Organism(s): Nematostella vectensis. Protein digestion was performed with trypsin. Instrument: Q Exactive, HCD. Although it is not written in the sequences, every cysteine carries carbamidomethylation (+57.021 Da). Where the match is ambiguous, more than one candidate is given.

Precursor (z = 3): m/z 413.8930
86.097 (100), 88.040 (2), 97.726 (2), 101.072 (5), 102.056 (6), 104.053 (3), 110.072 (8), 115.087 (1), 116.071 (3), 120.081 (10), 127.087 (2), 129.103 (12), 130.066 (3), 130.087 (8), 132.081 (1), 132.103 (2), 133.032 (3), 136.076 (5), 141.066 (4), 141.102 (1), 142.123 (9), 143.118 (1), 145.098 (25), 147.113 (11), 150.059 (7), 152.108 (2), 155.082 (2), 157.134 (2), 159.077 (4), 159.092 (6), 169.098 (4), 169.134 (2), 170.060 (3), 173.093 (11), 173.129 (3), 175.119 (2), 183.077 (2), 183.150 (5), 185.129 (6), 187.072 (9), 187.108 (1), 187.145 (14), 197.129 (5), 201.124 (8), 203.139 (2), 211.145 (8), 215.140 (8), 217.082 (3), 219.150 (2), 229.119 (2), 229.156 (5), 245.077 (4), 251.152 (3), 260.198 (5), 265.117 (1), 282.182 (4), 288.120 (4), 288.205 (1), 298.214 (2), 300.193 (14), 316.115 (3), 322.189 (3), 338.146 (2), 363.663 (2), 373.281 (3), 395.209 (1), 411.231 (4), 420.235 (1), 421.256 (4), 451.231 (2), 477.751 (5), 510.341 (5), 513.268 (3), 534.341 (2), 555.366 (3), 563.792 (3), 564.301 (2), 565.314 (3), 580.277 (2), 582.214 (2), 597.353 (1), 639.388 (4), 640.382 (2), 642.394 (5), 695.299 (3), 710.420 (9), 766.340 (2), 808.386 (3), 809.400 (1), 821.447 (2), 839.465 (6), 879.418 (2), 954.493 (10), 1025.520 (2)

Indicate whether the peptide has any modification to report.
No, none to report.

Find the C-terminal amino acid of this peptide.
That is lysine (K).

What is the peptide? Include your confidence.
ITADEAEHLLK (prob. 99%)

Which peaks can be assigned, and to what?
86.097 -> imm. L/I; 88.040 -> imm. D; 102.056 -> imm. E; 110.072 -> imm. H; 129.103 -> y(1)-H2O; 130.087 -> y(1)-NH3; 145.098 -> internal TA-CO; 147.113 -> y(1); 155.082 -> internal TA-H2O; 159.077 -> internal AD-CO; 173.093 -> internal TA; 187.072 -> internal AD; 187.145 -> y(3)++; 197.129 -> b(2)-H2O; 215.140 -> b(2); 217.082 -> internal DE-CO; 245.077 -> internal DE; 251.152 -> internal HL; 260.198 -> y(2); 288.120 -> internal TAD; 316.115 -> internal ADE; 338.146 -> internal AEH; 373.281 -> y(3); 411.231 -> y(7)-H2O++; 420.235 -> y(7)++; 451.231 -> internal AEHL; 477.751 -> y(8)++; 510.341 -> y(4); 513.268 -> y(9)++; 563.792 -> y(10)++; 639.388 -> y(5); 710.420 -> y(6); 821.447 -> y(7)-H2O; 839.465 -> y(7); 954.493 -> y(8); 1025.520 -> y(9)

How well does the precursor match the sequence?
The calculated m/z comes out at 413.8908, for an error of +5.2 ppm.